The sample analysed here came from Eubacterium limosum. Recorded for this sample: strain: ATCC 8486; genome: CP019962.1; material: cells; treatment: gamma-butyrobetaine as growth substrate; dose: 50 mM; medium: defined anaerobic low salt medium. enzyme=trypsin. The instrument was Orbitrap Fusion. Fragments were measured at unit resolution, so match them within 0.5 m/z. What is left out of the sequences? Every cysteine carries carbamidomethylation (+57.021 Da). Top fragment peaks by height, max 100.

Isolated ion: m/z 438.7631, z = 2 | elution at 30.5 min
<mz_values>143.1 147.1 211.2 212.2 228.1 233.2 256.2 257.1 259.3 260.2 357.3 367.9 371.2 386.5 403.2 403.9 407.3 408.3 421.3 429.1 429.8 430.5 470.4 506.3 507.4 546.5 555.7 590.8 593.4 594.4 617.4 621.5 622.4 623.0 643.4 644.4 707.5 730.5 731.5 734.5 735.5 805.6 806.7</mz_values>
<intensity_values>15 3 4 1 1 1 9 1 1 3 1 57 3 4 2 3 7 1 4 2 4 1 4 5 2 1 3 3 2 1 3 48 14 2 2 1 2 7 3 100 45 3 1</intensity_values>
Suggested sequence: AAIDVFLK [almost certain, 99%]
Mods: none; Formula: C42H69N9O11; Calculated mass: 875.5117 Da; Bond coverage: 7 of 7; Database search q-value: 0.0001
Matched peaks: 143.1 b2, 147.1 y1, 256.2 b3, 260.2 y2, 367.9 y6 2+, 371.2 b4, 403.2 y7 2+, 407.3 y3, 408.3 y3 iso1, 429.8 precursor-H2O 2+, 470.4 b5, 506.3 y4, 507.4 y4 iso1, 617.4 b6, 621.5 y5, 622.4 y5 iso1, 730.5 b7, 731.5 b7 iso1, 734.5 y6, 735.5 y6 iso1, 805.6 y7, 806.7 y7 iso1